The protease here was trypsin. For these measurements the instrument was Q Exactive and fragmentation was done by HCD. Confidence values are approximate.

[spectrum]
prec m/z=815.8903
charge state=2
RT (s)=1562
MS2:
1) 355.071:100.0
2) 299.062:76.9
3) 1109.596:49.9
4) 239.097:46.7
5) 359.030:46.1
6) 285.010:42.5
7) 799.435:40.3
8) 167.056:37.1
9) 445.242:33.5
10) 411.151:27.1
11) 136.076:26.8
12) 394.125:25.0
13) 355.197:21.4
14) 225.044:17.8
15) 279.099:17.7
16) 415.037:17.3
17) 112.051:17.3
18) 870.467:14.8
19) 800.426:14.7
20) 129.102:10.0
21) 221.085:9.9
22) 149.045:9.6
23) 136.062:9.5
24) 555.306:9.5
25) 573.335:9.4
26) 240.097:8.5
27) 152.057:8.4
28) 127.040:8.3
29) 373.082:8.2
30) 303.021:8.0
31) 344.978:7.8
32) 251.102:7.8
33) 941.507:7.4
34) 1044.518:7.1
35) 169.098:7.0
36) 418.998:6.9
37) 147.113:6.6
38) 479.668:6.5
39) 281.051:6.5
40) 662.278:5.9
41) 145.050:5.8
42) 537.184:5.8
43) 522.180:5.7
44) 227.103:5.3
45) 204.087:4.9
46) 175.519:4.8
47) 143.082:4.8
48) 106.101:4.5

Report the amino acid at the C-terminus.
Lysine, K.

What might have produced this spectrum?
- YDDQPAAAPEKPSNK, probability 0.99

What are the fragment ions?
| m/z | ion |
|---|---|
| 129.102 | y1-H2O |
| 136.076 | imm Y |
| 147.113 | y1 |
| 251.102 | a2 |
| 279.099 | b2 |
| 355.197 | internal-PEK |
| 394.125 | b3 |
| 445.242 | y4 |
| 522.180 | b4 |
| 555.306 | y11++ |
| 573.335 | y5 |
| 799.435 | y7 |
| 870.467 | y8 |
| 941.507 | y9 |
| 1109.596 | y11 |

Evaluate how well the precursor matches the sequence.
Theory gives m/z 815.8890; the error is then +1.6 ppm.

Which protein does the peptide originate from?
Pre-mRNA cleavage complex 2 protein Pcf11 (Pcf11, A1Z9W4), residues 888 to 902; it is shared, with other genes numbering 1.

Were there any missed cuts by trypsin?
Zero.